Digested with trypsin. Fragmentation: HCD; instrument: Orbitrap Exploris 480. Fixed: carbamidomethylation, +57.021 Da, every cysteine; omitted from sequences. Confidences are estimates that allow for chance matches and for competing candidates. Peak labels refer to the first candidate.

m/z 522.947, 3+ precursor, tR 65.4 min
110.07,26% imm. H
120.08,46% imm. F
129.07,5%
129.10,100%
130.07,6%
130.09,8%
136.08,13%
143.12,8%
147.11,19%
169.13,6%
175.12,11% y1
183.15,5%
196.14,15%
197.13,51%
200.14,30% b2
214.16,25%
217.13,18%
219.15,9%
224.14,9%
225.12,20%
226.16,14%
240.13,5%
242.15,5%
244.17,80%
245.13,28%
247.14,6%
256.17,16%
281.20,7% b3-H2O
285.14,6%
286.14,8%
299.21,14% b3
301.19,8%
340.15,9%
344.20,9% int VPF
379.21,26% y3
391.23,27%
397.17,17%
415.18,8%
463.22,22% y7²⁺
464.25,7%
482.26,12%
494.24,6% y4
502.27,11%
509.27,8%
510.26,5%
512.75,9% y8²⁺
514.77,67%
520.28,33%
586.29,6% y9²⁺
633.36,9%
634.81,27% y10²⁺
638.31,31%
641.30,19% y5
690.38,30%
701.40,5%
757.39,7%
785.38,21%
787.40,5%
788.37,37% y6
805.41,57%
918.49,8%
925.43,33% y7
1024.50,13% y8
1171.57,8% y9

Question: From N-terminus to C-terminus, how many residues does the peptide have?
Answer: Its length is 13 residues.

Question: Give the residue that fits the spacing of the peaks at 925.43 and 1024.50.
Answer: Taking the difference yields 99.07, in agreement with valine (V), residue mass 99.07.

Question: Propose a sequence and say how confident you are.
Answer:
1) AKVPFVHFFDGFR (prob. 99%)